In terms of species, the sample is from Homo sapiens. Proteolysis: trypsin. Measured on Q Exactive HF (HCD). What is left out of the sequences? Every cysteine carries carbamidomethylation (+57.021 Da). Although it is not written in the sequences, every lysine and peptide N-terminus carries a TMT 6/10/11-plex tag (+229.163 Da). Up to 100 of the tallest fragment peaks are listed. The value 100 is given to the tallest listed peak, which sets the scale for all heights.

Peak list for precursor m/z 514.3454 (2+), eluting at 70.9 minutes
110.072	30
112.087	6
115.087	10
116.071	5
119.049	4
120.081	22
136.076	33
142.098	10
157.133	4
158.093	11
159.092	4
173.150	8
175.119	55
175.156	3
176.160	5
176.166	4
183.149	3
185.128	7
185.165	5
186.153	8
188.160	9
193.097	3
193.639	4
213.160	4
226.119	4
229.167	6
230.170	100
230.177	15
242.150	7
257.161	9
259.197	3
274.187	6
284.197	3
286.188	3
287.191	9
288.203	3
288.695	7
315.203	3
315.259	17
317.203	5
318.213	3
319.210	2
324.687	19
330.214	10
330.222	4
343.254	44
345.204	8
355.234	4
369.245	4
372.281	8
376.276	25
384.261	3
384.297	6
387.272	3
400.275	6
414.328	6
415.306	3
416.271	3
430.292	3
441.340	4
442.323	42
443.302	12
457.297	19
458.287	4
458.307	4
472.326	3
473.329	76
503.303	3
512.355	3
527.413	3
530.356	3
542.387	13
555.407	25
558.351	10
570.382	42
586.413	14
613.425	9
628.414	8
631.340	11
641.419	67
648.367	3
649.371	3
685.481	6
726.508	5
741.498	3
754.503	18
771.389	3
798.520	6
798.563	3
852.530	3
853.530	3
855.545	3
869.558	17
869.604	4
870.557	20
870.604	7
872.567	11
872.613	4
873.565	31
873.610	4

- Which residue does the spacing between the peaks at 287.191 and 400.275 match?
  A difference of 113.084 is observed; it matches leucine or isoleucine (L/I), residue mass 113.084.

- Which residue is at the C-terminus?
  It is arginine (R).

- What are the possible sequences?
  GIGLAIVR (prob. 99%)

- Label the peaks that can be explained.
  * 175.12 = y1
* 274.19 = y2
* 387.27 = y3
* 458.31 = y4
* 628.41 = y6
* 741.50 = y7
* 287.19 = b1
* 400.28 = b2
* 457.30 = b3
* 570.38 = b4
* 641.42 = b5
* 754.50 = b6
* 158.09 = y1-NH3
* 257.16 = y2-NH3
* 259.20 = a1
* 372.28 = a2
* 542.39 = a4
* 613.43 = a5
* 726.51 = a6
* 242.15 = int(GLA)
* 284.20 = int(IGL)
* 355.23 = int(IGLA)
* 112.09 = immonium R-NH3
* 230.17 = cleaved tag

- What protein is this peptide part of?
  Carbonyl reductase [NADPH] 1 (CBR1, P16152), residues 16 to 23.